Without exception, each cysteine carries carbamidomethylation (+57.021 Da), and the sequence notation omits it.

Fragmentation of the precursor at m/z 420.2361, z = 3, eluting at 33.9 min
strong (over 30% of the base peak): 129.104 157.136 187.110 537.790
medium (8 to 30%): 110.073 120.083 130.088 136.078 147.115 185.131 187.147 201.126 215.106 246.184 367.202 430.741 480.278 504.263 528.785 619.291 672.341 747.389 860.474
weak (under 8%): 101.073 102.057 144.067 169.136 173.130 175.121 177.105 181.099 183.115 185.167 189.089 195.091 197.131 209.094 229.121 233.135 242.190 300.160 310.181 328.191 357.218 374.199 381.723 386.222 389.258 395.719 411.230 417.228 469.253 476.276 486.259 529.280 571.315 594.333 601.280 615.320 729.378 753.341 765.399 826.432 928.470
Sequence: AIDVLKDHGYK
Confidence: very strong
Runners-up: none
Elemental formula: C57H91N15O17
Monoisotopic mass: 1257.6717 Da
Precursor mass error: +11.7 ppm
Explained intensity: 77%
Cleavages seen: 10 of 10
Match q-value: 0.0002
Organism: Carnobacterium divergens
Precursor neutral mass: 1257.686 Da
Order not fixed by the main ion series: none
Assignments:
157.136 → a2
129.104 → y1-H2O
537.790 → y9^2+
187.110 → int(DV-CO)
147.115 → y1
430.741 → y7^2+
747.389 → y6
860.474 → y7
504.263 → y4
185.131 → b2
215.106 → int(DV)
130.088 → y1-NH3
136.078 → immonium Y
201.126 → int(ID-CO)
619.291 → y5
528.785 → y9-H2O^2+
480.278 → y8^2+
110.073 → immonium H
367.202 → y3
529.280 → y9-NH3^2+
310.181 → y2
229.121 → int(ID)
594.333 → y10^2+
300.160 → b3
601.280 → y5-H2O
374.199 → y6^2+
195.091 → int(HG)
328.191 → int(IDV)
242.190 → int(LK)
357.218 → int(LKD)
729.378 → y6-H2O

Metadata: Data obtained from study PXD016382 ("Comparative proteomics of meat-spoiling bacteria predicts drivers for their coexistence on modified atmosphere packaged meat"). The proteins had been digested by trypsin. Fragmentation by HCD; spectra measured on Q Exactive HF-X.